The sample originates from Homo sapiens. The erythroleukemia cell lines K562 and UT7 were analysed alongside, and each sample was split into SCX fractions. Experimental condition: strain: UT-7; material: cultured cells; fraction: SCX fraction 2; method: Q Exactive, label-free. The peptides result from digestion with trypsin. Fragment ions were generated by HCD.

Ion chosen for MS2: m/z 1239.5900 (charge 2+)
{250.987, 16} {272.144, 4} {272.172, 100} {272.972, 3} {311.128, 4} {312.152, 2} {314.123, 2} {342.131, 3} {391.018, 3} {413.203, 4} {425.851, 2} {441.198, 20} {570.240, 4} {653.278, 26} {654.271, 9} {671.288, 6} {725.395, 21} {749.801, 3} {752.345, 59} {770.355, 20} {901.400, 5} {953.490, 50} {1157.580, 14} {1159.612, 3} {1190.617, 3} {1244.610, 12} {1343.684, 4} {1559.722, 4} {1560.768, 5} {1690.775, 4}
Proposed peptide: QTEVETVMSEVSGFPMPQLDPR picked at isotope +1 (probable, 85%)
Modifications: none
Elemental formula: C106H169N27O37S2
Explained intensity: 62%
Cleavages seen: 6 of 21
Protein match: Bystin (BYSL, Q13895)
Protein positions: 159-180
Measured neutral mass: 2477.165 Da (M+1 peak)
Annotation:
y2	272.172
b3-NH3	342.131
b4-NH3	441.198
b5-NH3	570.240
b6-NH3	671.288
y6	725.395
b7-NH3	770.355
b8-NH3	901.400
y8	953.490
y10	1157.580
y11	1244.610
y12	1343.684